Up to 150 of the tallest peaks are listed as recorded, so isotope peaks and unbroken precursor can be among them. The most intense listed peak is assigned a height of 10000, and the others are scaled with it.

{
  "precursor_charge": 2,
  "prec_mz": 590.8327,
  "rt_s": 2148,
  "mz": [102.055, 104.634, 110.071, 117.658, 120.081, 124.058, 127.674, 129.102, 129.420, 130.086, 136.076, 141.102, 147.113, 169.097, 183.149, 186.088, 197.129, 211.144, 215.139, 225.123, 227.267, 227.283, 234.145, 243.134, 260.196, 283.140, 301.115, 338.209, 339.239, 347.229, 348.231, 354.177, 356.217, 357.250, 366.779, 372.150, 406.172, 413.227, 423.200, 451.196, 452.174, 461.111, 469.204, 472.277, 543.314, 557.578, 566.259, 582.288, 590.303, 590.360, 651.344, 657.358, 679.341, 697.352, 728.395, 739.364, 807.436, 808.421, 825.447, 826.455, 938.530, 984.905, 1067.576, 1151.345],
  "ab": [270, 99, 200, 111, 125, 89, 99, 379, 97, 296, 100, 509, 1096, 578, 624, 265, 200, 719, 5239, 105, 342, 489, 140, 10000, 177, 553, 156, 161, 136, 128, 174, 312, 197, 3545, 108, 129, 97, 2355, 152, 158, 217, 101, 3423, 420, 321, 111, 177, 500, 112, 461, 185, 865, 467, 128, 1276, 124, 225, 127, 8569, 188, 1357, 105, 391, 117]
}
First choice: IEIPANADPIK 99%
PTMs: none | Theoretical neutral mass: 1179.6499 Da | Precursor error: +0.8 ppm | Neutral mass: 1179.651 Da | Peptide ends: one end was not made by the enzyme | Residues the ladder does not order: none
Fragment matches: 102.055 -> imm(E); 129.102 -> y1-H2O; 130.086 -> y1-NH3; 141.102 -> int. PA-CO; 147.113 -> y1; 169.097 -> int. PA; 183.149 -> int. IP-CO; 186.088 -> int. AN; 211.144 -> int. IP; 215.139 -> a2; 225.123 -> b2-H2O; 243.134 -> b2; 260.196 -> y2; 283.140 -> int. PAN; 301.115 -> int. NAD; 338.209 -> b3-H2O; 339.239 -> y3-H2O; 354.177 -> int. PANA; 356.217 -> b3; 357.250 -> y3; 372.150 -> int. ANAD; 413.227 -> y8 2+; 469.204 -> int. PANAD; 472.277 -> y4; 543.314 -> y5; 566.259 -> int. PANADP; 657.358 -> y6; 728.395 -> y7; 807.436 -> y8-H2O; 808.421 -> y8-NH3; 825.447 -> y8; 826.455 -> y8 13C; 938.530 -> y9; 1067.576 -> y10

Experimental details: enzyme=trypsin. Method used for fragmentation: HCD.